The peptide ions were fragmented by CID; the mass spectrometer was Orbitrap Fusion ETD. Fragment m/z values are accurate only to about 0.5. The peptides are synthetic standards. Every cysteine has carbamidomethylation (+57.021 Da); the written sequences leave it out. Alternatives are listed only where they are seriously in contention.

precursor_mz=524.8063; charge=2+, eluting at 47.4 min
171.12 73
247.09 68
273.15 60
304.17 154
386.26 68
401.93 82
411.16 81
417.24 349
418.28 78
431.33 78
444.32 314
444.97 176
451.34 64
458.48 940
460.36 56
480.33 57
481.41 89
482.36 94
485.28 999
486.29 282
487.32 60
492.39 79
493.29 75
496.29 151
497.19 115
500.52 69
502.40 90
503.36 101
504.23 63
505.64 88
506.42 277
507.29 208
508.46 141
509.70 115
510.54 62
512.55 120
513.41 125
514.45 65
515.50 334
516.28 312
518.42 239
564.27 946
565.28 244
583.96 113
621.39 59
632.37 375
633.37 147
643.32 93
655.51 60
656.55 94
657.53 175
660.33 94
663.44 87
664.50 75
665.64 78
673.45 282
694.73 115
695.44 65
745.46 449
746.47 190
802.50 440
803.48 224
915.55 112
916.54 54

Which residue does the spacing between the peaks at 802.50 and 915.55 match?
Here the gap is 113.05, a match for leucine or isoleucine (L/I) with its residue mass of 113.08.

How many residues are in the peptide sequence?
Residue count: 10.

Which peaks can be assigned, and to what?
- 247.09: y2 +LD
- 304.17: y3 +G
- 417.24: y4 +L
- 564.27: y5 +F
- 663.44: y6 +V
- 481.41: y9^2 +GKL
- 273.15: b3 +SGK
- 386.26: b4 +L
- 485.28: b5 +V
- 632.37: b6 +F
- 745.46: b7 +L
- 802.50: b8 +G
- 401.93: b8^2
- 915.55: b9 +L
- 458.48: b9^2
- 515.50: precursor-18^2
- 418.28: y4 13C
- 486.29: b5 13C
- 565.28: y5 13C
- 633.37: b6 13C
- 746.47: b7 13C
- 803.48: b8 13C
- 916.54: b9 13C

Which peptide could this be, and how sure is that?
{"SGKLVFLGLD": "firm"}

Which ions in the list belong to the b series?
b3, b4, b5, b6, b7, b8 and b9.

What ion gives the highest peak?
You are looking at b5 at m/z 485.28, which corresponds to the first 5 residues (SGKLV), charge 1+.